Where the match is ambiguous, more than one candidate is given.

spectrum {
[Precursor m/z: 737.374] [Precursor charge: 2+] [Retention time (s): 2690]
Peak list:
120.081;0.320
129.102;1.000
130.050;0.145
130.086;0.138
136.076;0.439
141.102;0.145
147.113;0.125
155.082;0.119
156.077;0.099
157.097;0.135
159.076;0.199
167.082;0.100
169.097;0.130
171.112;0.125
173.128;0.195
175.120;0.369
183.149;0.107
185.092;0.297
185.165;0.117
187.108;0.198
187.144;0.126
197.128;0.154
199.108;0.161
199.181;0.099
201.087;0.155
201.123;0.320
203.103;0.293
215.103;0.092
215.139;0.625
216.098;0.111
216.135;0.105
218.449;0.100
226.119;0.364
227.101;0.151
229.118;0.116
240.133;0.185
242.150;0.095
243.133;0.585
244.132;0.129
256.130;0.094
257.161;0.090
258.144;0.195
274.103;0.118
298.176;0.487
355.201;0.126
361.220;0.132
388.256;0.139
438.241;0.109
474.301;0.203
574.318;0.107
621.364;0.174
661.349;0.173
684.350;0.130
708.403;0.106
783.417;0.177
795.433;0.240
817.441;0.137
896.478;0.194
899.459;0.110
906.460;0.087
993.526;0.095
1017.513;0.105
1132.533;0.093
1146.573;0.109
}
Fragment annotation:
y1 147.113
y3 388.256
y5 574.318
y6 661.349
y8 817.441
y10 1017.513
y11 1132.533
b2 243.133
y1-18 129.102
y1-17 130.086
y2-18 257.161
y2-17 258.144
a2 215.139
Best match: IEVDAEGVSADLQK - secure, 99%
Bond coverage: 8 of 13; Precursor neutral mass: 1472.733 Da; Cleavage: one end was not made by the enzyme

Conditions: The sample: material: conidial surface peptides (trypsin shaving); medium: potato dextrose agar. The digesting enzyme was trypsin. The mass spectrometer was Q Exactive HF.